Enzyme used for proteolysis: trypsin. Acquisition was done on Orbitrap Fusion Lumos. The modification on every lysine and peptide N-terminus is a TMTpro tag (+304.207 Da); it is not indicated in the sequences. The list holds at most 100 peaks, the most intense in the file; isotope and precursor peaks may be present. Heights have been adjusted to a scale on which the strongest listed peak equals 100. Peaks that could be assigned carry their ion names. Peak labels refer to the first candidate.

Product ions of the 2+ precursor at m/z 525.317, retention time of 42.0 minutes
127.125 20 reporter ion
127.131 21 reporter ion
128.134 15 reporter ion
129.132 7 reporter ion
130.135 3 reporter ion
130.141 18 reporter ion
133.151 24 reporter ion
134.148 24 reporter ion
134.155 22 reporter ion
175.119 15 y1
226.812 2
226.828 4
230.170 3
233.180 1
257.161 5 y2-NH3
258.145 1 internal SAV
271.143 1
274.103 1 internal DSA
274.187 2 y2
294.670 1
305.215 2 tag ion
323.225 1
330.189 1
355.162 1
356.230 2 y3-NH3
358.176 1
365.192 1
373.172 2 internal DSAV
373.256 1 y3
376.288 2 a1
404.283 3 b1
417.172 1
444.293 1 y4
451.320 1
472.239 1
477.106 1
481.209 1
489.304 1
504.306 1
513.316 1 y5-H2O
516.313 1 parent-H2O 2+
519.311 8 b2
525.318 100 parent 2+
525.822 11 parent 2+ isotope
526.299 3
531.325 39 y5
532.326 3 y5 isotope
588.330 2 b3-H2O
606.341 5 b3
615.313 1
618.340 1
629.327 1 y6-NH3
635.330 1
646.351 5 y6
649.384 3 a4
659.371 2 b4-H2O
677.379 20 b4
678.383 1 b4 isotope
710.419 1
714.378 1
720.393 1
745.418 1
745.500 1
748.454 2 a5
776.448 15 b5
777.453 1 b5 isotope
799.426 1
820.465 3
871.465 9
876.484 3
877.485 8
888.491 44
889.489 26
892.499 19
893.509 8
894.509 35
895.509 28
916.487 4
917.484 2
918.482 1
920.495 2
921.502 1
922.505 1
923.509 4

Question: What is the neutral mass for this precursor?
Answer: M = (m/z − 1.00728) × 2 = 1048.619 Da.

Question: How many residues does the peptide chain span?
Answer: It contains 7 residues.

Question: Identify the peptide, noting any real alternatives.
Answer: VDSAVVR
Probability: 99%
Next best: nothing close